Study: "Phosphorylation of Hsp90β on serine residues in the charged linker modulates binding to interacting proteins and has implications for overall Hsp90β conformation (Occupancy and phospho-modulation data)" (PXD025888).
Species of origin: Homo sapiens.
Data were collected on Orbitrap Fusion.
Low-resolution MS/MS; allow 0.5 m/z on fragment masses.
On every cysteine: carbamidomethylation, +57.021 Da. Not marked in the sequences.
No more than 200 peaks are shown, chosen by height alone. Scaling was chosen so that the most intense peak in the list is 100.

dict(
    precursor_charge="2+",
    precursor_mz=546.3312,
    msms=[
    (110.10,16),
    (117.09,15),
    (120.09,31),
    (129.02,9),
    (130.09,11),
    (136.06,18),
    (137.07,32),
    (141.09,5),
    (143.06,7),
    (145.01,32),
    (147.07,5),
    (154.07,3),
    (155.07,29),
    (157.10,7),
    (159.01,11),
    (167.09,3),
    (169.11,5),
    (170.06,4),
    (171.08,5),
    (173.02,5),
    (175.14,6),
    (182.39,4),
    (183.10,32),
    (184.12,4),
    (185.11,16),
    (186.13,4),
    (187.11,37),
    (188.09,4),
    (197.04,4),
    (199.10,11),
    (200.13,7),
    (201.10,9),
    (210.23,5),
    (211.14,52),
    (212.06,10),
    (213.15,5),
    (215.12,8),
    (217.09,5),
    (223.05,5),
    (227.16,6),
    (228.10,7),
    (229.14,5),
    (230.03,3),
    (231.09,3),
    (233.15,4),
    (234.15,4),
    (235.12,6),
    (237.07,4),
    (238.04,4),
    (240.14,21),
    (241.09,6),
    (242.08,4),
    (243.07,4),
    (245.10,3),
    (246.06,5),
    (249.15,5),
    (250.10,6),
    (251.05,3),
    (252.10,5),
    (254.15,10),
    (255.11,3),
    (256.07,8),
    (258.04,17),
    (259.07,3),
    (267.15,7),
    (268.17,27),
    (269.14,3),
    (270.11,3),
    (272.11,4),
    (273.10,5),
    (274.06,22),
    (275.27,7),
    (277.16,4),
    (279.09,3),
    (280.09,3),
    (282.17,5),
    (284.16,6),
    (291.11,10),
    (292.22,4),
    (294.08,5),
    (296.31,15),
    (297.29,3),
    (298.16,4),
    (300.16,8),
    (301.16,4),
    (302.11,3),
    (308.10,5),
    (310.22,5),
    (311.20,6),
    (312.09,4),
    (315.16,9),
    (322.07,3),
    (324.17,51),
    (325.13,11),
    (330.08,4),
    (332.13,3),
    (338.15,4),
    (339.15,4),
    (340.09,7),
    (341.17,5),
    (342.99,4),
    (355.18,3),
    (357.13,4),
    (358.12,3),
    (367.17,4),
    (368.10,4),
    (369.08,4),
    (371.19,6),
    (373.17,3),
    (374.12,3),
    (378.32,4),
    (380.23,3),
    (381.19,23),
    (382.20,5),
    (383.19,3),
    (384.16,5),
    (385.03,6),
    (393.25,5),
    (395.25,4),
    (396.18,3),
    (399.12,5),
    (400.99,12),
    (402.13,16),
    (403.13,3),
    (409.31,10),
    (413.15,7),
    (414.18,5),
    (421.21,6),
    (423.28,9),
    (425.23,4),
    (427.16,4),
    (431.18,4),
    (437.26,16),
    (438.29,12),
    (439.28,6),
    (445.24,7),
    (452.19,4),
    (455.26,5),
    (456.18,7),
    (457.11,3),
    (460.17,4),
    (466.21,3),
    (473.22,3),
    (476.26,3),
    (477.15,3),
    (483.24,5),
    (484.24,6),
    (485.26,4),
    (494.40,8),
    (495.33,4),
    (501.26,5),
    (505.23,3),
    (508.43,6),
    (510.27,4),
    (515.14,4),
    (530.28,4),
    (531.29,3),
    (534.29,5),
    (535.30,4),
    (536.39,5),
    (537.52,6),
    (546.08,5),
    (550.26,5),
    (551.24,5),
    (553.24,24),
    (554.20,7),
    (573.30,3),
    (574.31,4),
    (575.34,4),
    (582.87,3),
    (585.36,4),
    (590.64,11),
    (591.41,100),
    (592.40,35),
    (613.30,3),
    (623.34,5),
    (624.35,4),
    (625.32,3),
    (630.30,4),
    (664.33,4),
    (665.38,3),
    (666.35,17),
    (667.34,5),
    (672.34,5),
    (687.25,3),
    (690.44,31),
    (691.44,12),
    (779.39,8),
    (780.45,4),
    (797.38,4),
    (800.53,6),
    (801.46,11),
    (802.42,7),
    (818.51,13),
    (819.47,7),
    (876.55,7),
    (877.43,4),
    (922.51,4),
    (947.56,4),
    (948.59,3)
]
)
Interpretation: SGEQVPLLLK[Label:13C(6)15N(2)] [high, 99%]
Bonds covered: 7 of 9
Taxon: Homo sapiens
Neutral mass: 1090.648 Da
Order taken from the database: S1-G2, P6-L7
Matched peaks: 117.09 (a_2); 137.07 (y_1-18); 145.01 (b_2); 155.07 (y_1); 246.06 (a_3); 256.07 (b_3-18); 268.17 (y_2); 274.06 (b_3); 296.31 (y_5(2+)); 381.19 (y_3); 382.20 (y_3 M+1); 402.13 (b_4); 403.13 (b_4 M+1); 501.26 (b_5); 591.41 (y_5); 592.40 (y_5 M+1); 690.44 (y_6); 691.44 (y_6 M+1); 801.46 (y_7-17); 802.42 (y_7-17 M+1); 818.51 (y_7); 819.47 (y_7 M+1); 947.56 (y_8)